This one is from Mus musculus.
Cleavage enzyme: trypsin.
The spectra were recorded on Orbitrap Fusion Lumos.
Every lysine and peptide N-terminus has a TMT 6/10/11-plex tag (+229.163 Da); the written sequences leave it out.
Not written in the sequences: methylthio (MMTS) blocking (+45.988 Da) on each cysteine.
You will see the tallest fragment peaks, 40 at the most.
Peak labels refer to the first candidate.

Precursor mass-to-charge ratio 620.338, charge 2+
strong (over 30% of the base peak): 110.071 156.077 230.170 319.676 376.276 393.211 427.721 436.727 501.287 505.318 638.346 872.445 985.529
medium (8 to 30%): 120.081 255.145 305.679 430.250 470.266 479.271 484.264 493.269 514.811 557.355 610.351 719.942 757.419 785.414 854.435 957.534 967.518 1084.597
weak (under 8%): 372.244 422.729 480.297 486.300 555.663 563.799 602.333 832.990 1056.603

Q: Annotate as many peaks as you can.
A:
156.08 y1
255.15 y2
602.33 y5
430.25 b2
501.29 b3
638.35 b4
319.68 b4 2+
785.41 b5
393.21 b5 2+
872.45 b6
436.73 b6 2+
985.53 b7
493.27 b7 2+
1084.60 b8
854.44 b6-H2O
427.72 b6-H2O 2+
967.52 b7-H2O
484.26 b7-H2O 2+
610.35 a4
757.42 a5
957.53 a7
1056.60 a8
110.07 immonium H
120.08 immonium F
230.17 whole tag

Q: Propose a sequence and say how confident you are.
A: AEAHFSLVH
Confidence in the match: 0.99

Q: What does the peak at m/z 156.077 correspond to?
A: m/z 156.077 is y1: the last residue (H), charge 1+.

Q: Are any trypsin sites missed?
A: No, none.